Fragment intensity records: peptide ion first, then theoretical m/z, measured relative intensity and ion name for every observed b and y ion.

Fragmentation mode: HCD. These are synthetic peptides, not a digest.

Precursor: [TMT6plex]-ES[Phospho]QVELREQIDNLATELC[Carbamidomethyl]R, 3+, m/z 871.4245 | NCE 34
175.119 519 y1
335.150 90 y2
359.213 460 b1
526.211 120 b2
576.287 140 b7²⁺
577.276 60 y4
640.808 80 b8²⁺
654.270 50 b3
678.324 190 y5
704.837 150 b9²⁺
749.361 380 y6
753.338 120 b4
761.379 100 b10²⁺
809.404 170 y13²⁺
818.893 490 b11²⁺
865.946 999 y14²⁺
875.914 120 b12²⁺
882.381 240 b5
930.468 140 y15²⁺
967.975 70 b14²⁺
976.488 589 y8
980.002 110 y16²⁺
995.465 60 b6
1044.031 190 y17²⁺
1091.515 150 y9
1204.599 70 y10
1332.658 60 y11

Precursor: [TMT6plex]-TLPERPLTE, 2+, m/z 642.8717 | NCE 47
148.060 100 y1
249.108 210 y2
331.218 699 b1
362.192 20 y3
413.753 40 b5²⁺
444.302 999 b2
459.245 150 y4
541.355 20 b3
569.345 20 b8²⁺
615.346 130 y5
670.397 160 b4
744.389 20 y6
841.441 160 y7
954.525 70 y8

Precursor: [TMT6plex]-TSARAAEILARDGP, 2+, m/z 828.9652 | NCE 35
116.071 80 y1
173.092 80 y2
331.218 70 b1
418.250 40 b2
444.220 50 y4
458.756 60 b7²⁺
489.287 40 b3
506.775 20 y10²⁺
515.298 40 b8²⁺
571.840 130 b9²⁺
607.359 110 b10²⁺
620.344 50 y12²⁺
628.341 70 y6
645.388 110 b4
663.860 30 y13²⁺
685.409 230 b11²⁺
716.425 40 b5
741.425 220 y7
742.923 999 b12²⁺
771.433 140 b13²⁺
787.462 30 b6
916.505 160 b7
941.505 80 y9
1012.542 190 y10
1142.673 60 b9
1213.710 40 b10

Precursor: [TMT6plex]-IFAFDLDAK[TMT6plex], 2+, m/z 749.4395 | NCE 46
343.254 999 b1
376.276 310 y1
447.313 639 y2
490.323 619 b2
561.360 320 b3
562.340 160 y3
675.424 140 y4
708.428 60 b4
790.451 50 y5
823.455 290 b5
936.539 20 b6
937.519 40 y6
1008.556 30 y7
1051.566 70 b7
1155.625 20 y8